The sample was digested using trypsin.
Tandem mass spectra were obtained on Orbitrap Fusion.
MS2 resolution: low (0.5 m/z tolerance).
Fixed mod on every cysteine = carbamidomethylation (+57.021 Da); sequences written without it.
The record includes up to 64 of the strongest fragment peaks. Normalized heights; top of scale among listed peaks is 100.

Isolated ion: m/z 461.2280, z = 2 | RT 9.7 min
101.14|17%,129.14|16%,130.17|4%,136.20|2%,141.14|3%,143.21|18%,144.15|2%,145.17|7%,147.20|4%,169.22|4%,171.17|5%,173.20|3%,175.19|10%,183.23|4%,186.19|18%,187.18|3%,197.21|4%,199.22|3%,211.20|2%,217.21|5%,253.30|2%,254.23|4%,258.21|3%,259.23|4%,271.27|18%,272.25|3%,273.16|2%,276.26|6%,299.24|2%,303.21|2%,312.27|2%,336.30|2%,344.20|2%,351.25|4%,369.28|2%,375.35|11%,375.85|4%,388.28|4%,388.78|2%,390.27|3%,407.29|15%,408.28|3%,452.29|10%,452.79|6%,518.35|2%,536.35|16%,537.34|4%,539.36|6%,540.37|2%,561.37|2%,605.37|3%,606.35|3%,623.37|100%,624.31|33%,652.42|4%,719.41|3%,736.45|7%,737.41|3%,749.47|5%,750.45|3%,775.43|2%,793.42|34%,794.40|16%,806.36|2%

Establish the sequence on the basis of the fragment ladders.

With a charge of 2+, the precursor at m/z 461.2280 amounts to 920.441 Da as a neutral molecule.

y ladder, read from the C-terminal end, beginning with water plus a proton (19.018):
y1 175.19: +156.17 = R
y2 276.26: +101.07 = T
y3 407.29: +131.03 = M
y4 536.35: +129.06 = E
y5 623.37: +87.02 = S
y6 736.45: +113.08 = L/I
y7 793.42: +56.97 = G
Taking the last y ion from MH+ leaves 128.03 = a gap that fits K/Q, or A + G (order open)

The b ions, taken from the N-terminus, build up from a proton (1.007):
b(n) 129.14: +128.13 = a gap that fits K/Q, or A + G (order open)
b(n) 186.19: +57.05 = G
b(n) 299.24: +113.05 = L/I

Result: <128.13>GLSEMTR, incomplete where a mass is shown. Each L may be isoleucine.

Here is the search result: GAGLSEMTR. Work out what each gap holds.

128.13 Da is GA, whose residues add up to 128.059.
Total: 920.439 Da calculated, 920.441 Da from the precursor.

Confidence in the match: very high
Identified fragments: 101.14 [a2] | 129.14 [b2] | 175.19 [y1] | 186.19 [b3] | 258.21 [y2-H2O] | 259.23 [y2-NH3] | 271.27 [a4] | 276.26 [y2] | 299.24 [b4] | 390.27 [y3-NH3] | 407.29 [y3] | 408.28 [y3 isotope] | 452.29 [parent-H2O 2+] | 518.35 [y4-H2O] | 536.35 [y4] | 537.34 [y4 isotope] | 605.37 [y5-H2O] | 623.37 [y5] | 624.31 [y5 isotope] | 736.45 [y6] | 737.41 [y6 isotope] | 775.43 [y7-H2O] | 793.42 [y7] | 794.40 [y7 isotope]